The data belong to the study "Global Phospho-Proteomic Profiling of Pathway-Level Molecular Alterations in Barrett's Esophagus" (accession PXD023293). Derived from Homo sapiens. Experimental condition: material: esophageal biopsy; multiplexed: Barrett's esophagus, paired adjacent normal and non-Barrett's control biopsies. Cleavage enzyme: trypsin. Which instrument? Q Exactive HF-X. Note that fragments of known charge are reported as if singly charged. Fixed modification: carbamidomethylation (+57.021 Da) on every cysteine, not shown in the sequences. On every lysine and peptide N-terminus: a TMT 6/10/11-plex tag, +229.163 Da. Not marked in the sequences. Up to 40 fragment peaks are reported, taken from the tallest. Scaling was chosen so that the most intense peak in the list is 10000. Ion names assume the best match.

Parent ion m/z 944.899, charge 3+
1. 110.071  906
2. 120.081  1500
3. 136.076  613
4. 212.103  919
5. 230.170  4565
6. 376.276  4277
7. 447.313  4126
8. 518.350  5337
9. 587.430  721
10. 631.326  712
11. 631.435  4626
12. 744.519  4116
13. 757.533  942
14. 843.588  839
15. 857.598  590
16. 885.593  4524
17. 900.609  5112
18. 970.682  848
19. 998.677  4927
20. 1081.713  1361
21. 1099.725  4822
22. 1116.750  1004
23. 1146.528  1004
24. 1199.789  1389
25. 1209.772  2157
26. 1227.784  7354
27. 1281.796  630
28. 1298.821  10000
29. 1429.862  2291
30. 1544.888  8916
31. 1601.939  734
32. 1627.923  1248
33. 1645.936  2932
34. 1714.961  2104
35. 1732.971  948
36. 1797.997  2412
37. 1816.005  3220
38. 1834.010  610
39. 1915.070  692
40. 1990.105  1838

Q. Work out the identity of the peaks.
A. 230.17 [intact tag] | 376.28 [y1] | 447.31 [y2] | 518.35 [y3] | 587.43 [b1] | 631.44 [y4] | 744.52 [y5] | 757.53 [b3] | 843.59 [y6] | 857.60 [a4] | 885.59 [b4] | 900.61 [y7] | 970.68 [a5] | 998.68 [b5] | 1081.71 [b6-H2O] | 1099.73 [b6] | 1199.79 [a7] | 1209.77 [b7-H2O] | 1227.78 [b7] | 1281.80 [b8-NH3] | 1298.82 [b8] | 1429.86 [b9] | 1544.89 [b10] | 1627.92 [b11-H2O] | 1645.94 [b11] | 1714.96 [b12-H2O] | 1732.97 [b12] | 1816.01 [b13-H2O] | 1834.01 [b13] | 1915.07 [b14-H2O] | 1990.11 [b15]

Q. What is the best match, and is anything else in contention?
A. KAVQLTQAMDTSTVGVLLAAK, almost certain, 99%